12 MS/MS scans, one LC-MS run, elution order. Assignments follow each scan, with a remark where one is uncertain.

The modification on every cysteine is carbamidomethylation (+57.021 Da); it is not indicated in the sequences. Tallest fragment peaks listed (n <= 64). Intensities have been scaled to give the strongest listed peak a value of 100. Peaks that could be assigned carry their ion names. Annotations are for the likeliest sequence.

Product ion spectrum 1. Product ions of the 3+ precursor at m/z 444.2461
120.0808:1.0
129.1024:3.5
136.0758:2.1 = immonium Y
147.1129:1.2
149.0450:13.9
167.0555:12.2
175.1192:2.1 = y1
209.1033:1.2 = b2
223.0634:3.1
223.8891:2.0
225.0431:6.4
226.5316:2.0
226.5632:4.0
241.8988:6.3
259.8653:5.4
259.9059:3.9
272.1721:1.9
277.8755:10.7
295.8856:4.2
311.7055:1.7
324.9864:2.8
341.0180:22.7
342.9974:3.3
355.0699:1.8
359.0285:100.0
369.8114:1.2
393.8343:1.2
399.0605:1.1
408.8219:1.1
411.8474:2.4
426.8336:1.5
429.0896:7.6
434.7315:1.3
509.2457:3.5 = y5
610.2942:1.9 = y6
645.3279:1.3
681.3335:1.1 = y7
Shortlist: {"AHKTVLATGGYGR": "good"}
Formula: C58H95N19O17 | Theoretical neutral mass: 1329.7153 Da | Error: +0.9 ppm | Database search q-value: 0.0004

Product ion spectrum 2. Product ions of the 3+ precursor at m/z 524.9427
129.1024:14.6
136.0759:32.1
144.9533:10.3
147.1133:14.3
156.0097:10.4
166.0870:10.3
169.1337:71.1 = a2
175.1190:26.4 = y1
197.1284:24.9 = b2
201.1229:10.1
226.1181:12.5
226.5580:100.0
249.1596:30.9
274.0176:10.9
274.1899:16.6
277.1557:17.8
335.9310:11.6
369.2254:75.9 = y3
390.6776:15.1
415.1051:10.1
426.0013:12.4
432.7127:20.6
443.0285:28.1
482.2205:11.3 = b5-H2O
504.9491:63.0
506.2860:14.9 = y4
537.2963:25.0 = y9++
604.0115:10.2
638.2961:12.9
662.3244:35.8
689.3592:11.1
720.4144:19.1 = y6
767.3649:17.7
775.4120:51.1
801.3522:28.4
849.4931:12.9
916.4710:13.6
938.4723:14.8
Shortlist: {"PVTDSPQQTLHPPR": "good"}
Formula: C68H109N21O22 | Theoretical neutral mass: 1571.8056 Da | Error: +0.4 ppm | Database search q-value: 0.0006

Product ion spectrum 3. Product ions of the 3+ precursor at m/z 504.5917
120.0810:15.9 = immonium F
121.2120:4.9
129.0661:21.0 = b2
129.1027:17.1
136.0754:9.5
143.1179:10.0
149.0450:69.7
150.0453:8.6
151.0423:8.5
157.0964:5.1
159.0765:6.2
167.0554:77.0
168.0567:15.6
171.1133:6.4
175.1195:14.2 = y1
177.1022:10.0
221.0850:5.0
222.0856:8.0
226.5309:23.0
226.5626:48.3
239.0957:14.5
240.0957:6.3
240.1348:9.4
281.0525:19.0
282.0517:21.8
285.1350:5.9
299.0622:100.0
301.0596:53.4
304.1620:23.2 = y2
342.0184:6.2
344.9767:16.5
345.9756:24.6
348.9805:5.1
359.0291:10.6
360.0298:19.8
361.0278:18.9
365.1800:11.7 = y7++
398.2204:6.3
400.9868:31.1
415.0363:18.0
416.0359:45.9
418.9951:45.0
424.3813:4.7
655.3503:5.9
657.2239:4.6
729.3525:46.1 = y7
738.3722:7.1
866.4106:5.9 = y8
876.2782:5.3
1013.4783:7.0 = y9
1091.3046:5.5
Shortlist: {"GAGTVLFHPGVGDER": "good"}
Formula: C66H102N20O21 | Theoretical neutral mass: 1510.7528 Da | Error: +0.3 ppm | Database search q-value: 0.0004

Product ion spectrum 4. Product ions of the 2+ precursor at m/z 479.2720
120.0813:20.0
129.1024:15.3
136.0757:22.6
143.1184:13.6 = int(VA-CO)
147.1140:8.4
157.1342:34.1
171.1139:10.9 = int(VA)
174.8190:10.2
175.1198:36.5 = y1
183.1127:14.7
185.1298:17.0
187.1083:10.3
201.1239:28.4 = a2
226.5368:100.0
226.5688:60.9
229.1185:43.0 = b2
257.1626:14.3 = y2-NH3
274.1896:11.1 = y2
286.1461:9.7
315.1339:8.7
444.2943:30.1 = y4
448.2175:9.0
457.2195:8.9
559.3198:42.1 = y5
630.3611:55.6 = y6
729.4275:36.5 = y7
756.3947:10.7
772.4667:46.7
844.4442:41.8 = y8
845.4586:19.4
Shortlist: {"LDVADAVVR": "firm"}
Formula: C41H72N12O14 | Theoretical neutral mass: 956.5291 Da | Error: +0.4 ppm | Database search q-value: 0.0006

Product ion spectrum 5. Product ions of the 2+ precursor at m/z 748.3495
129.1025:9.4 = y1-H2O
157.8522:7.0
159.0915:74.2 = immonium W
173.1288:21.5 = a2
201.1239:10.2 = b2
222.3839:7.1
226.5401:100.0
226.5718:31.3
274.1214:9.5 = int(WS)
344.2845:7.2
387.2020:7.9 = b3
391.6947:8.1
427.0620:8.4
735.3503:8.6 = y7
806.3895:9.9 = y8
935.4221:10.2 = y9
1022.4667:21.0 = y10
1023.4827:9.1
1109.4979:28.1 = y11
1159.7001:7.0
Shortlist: {"SLWSSEATVDDSAK": "good"}
Formula: C63H98N16O26 | Theoretical neutral mass: 1494.6838 Da | Error: +0.4 ppm | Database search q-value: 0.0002

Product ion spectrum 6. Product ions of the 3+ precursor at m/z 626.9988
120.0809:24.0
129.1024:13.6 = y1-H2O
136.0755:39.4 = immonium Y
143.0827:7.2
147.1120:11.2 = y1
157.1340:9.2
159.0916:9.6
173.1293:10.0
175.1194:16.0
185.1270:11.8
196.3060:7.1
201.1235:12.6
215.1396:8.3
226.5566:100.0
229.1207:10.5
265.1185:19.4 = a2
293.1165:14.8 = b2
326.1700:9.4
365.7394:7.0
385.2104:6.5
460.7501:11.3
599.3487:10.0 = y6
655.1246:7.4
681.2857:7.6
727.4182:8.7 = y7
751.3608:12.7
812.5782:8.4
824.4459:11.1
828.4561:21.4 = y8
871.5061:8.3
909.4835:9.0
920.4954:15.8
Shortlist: {"YEAATTLTSLTQNPAAVK": "good"}
Formula: C82H135N21O29 | Theoretical neutral mass: 1877.9735 Da | Error: +0.6 ppm | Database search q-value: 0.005

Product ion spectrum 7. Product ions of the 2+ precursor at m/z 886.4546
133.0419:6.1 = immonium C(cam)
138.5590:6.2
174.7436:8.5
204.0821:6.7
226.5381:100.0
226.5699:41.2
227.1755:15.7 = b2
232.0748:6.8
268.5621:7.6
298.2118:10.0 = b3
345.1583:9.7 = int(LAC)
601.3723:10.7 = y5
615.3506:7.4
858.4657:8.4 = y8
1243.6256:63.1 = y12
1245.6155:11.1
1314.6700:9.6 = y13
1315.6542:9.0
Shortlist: {"ILACAPSNSAADLLAER": "tentative", "ILACAPSNSAADILAER": "speculative"}
Mass alone cannot separate the I and L versions.

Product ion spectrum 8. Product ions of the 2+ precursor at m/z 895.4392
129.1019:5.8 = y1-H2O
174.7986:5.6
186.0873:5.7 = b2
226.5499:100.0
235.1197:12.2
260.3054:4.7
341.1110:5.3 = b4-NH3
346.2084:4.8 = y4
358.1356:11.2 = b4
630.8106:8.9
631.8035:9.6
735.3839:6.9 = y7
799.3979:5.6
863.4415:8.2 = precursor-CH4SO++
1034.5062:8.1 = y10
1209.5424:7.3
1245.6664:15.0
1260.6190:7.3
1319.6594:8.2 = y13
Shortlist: {"ANGDLGDIVEAEM[+15.9949]LGAAK": "tentative", "ANGDIGDIVEAEM[+15.9949]LGAAK": "tentative"}
Mass alone cannot separate the I and L versions.

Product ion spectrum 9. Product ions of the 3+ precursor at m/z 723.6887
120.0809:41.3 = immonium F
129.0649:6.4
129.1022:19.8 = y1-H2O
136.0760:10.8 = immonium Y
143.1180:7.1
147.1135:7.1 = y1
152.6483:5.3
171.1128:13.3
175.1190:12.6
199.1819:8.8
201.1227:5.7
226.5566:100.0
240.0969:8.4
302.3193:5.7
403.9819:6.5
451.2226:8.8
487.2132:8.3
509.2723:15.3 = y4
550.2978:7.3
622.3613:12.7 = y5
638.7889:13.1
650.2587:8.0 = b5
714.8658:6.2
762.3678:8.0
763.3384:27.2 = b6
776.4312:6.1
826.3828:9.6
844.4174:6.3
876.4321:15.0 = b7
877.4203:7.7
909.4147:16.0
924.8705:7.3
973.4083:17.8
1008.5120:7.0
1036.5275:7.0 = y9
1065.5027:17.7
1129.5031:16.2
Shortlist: {"YHDSFLIEQDDALLYAQK": "good"}
Formula: C99H145N23O32 | Theoretical neutral mass: 2168.0426 Da | Error: +0.8 ppm | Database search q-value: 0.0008

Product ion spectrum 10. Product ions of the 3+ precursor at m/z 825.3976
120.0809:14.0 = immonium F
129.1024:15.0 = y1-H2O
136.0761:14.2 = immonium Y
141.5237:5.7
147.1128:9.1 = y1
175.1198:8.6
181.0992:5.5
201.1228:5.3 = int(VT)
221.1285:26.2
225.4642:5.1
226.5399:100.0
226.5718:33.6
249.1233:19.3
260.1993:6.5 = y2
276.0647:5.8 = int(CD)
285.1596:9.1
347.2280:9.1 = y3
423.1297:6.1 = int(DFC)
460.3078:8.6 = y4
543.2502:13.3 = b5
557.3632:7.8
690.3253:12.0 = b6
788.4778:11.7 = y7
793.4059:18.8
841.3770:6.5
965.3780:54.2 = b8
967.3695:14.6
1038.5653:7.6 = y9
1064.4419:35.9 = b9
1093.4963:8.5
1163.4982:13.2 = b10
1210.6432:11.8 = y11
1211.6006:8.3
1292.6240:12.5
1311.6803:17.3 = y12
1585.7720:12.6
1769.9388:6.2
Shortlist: {"RAEADFCDVVTGDSYNTLLSLK": "firm"}
Formula: C106H168N28O38S | Theoretical neutral mass: 2473.1795 Da | Error: -3.4 ppm | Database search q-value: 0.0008

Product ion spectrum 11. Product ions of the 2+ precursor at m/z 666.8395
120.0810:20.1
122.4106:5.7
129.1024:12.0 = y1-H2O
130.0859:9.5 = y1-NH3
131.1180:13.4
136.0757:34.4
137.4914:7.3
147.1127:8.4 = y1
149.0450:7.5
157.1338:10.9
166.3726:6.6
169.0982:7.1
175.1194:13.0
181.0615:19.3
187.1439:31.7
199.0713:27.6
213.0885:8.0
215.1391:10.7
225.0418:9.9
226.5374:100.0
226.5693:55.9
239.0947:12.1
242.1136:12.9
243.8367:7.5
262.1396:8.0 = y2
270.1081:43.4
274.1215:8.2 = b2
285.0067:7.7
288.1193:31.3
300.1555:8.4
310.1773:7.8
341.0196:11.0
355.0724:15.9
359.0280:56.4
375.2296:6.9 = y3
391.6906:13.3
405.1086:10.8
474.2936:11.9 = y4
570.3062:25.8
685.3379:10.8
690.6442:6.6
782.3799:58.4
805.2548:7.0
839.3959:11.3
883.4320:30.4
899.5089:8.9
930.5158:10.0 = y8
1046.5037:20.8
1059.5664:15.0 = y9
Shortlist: {"ICEDILDVLDK": "good"}
Formula: C57H97N13O21S | Theoretical neutral mass: 1331.6643 Da | Error: +0.1 ppm | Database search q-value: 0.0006

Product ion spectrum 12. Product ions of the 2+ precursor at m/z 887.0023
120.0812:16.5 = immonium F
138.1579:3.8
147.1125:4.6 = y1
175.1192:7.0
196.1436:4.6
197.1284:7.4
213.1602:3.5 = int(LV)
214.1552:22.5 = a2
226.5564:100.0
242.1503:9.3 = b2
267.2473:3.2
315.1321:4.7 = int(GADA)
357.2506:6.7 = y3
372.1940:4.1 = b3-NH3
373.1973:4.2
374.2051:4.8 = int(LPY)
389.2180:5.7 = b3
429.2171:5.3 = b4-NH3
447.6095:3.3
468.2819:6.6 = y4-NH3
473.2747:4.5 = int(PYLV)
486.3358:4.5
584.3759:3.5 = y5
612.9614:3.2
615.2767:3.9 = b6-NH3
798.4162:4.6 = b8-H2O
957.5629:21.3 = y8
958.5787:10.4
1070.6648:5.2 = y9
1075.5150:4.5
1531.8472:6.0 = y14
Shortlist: {"QLFGADALPYLVQPLK": "good"}
Formula: C85H133N19O22 | Theoretical neutral mass: 1771.9873 Da | Error: +1.6 ppm | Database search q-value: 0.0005

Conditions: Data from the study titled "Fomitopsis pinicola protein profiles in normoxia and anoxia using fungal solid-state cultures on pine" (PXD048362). Sample: Fomitopsis pinicola. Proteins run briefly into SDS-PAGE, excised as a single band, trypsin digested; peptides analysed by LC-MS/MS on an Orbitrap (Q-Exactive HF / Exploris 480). Digest: trypsin. Acquired on Orbitrap Exploris 480.